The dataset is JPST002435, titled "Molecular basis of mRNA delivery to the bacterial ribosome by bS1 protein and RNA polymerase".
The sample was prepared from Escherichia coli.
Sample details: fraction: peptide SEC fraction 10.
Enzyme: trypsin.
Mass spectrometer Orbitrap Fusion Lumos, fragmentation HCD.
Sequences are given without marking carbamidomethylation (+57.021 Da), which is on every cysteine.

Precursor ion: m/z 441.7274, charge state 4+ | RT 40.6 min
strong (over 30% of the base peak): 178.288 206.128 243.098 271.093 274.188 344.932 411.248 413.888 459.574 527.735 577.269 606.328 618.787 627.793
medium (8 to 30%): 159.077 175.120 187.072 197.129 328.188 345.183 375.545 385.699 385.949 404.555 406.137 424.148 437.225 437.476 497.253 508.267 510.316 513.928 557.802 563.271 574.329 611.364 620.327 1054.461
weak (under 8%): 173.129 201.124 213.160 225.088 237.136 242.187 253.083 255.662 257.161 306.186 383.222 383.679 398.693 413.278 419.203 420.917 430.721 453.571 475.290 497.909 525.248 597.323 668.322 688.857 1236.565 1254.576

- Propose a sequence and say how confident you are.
  (pyro)-QLYHDREEVTVHVR 99%

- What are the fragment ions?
  173.13 is internal VT-CO; 175.12 is y1; 197.13 is a2; 201.12 is internal VT; 206.13 is y3^2; 237.14 is internal VH; 255.66 is y4^2; 257.16 is y2-NH3; 274.19 is y2; 306.19 is y5^2; 344.93 is y11^4; 345.18 is y11^4 13C; 375.55 is y9^3; 385.70 is y12^4; 385.95 is y12^4 13C; 398.69 is b6^2; 411.25 is y3; 413.89 is y10^3; 437.23 is parent-H2O^4; 437.48 is parent-NH3^4; 459.57 is y11^3; 497.25 is a4; 510.32 is y4; 513.93 is y12^3; 525.25 is b4; 527.74 is b8^2; 577.27 is b9^2; 611.36 is y5; 618.79 is b10-H2O^2; 620.33 is y10^2; 627.79 is b10^2; 668.32 is b11-H2O^2; 688.86 is y11^2; 1054.46 is b8; 1236.57 is b10-H2O; 1254.58 is b10